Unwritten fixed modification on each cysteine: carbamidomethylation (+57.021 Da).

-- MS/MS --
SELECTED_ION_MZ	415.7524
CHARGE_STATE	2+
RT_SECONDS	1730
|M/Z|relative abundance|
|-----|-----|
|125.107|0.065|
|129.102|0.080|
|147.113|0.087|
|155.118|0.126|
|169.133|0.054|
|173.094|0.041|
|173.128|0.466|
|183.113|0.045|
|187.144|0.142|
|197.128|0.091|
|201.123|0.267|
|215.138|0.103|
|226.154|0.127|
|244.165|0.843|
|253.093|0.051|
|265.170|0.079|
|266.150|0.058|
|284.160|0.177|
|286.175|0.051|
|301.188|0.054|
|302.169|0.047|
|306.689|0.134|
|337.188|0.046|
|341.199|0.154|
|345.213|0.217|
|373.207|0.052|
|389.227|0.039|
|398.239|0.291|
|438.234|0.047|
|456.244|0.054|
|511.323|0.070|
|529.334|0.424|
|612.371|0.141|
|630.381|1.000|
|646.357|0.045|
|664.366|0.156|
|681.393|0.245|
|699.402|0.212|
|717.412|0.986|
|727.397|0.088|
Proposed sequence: LSTLATPK, probability 0.99
Modified residues: none | Chemical formula: C37H67N9O12 | Monoisotopic mass: 829.4909 Da | Precursor mass error: -0.8 ppm | Intensity explained: 83% | Bonds covered: 6 of 7 | Source protein: Ephrin-B2 (EFNB2, P52799) | Position in protein: 269-276 | Protein's organism: Homo sapiens | Neutral mass: 829.490 Da
Ion assignments: 129.10 is y1-H2O; 147.11 is y1; 173.09 is internal AT; 173.13 is a2; 183.11 is b2-H2O; 187.14 is internal TL-CO; 197.13 is internal TL-H2O; 201.12 is b2; 215.14 is internal TL; 226.15 is y2-H2O; 244.17 is y2; 265.17 is y5++; 284.16 is b3-H2O; 286.18 is internal TLA; 302.17 is b3; 306.69 is y6-H2O++; 345.21 is y3; 373.21 is internal STLA; 398.24 is y4-H2O; 511.32 is y5-H2O; 529.33 is y5; 612.37 is y6-H2O; 630.38 is y6; 699.40 is y7-H2O; 717.41 is y7

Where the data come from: Derived from Homo sapiens. Acquired with HCD fragmentation.